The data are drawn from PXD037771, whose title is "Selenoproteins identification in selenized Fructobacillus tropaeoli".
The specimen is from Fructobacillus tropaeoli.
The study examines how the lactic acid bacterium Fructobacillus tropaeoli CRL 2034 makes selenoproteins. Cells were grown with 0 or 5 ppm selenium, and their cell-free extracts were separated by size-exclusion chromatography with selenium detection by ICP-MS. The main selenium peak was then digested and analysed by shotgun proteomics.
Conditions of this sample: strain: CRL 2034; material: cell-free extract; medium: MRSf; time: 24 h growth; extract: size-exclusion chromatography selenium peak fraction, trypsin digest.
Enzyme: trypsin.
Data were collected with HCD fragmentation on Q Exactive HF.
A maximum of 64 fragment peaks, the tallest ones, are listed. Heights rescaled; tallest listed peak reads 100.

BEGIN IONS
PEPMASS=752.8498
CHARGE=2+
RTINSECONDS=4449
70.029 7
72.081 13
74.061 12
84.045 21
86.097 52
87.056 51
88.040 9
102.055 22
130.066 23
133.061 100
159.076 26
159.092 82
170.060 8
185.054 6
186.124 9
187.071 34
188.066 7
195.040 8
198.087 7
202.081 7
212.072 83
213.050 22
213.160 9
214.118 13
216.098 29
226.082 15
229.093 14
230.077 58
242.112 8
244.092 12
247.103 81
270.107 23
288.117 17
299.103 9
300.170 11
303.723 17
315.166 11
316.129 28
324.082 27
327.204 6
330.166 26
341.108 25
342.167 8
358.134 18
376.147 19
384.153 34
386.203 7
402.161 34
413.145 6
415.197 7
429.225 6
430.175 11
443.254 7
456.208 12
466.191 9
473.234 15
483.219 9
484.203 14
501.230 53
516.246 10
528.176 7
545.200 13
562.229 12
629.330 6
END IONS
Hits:
- DATNVLTDLWENN, probability 0.99
Modifications: none | Molecular formula: C64H97N17O25 | Monoisotopic mass: 1503.6842 Da | Error: +0.6 ppm | Bond coverage: 8 of 12 | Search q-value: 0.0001 | Protein match: Adenylosuccinate synthetase (purA, A0ABN9YI06) | Residues: 417-429 | Order not shown by the fragments: D1-A2, L6-L9
Peak identities:
* 72.081 = Imm-V
* 74.061 = Imm-T
* 84.045 = Imm-E-H2O
* 86.097 = Imm-L/I
* 87.056 = Imm-N
* 88.040 = a1
* 102.055 = Imm-E
* 133.061 = y1
* 159.076 = a2
* 159.092 = Imm-W
* 186.124 = internal-NV-CO
* 187.071 = b2
* 198.087 = internal-TN-H2O
* 213.160 = internal-VL
* 214.118 = internal-NV
* 216.098 = internal-TN
* 226.082 = internal-EN-H2O
* 229.093 = y2-H2O
* 230.077 = y2-NH3
* 244.092 = internal-EN
* 247.103 = y2
* 270.107 = b3-H2O
* 288.117 = b3
* 300.170 = internal-LW
* 315.166 = internal-TNV
* 316.129 = internal-WE
* 327.204 = internal-NVL
* 330.166 = internal-LTD
* 358.134 = y3-H2O
* 376.147 = y3
* 384.153 = b4-H2O
* 386.203 = internal-ATNV
* 402.161 = b4
* 415.197 = internal-DLW
* 430.175 = internal-WEN
* 473.234 = a5
* 483.219 = b5-H2O
* 484.203 = b5-NH3
* 501.230 = b5
* 516.246 = internal-TDLW
* 545.200 = y4-NH3
* 562.229 = y4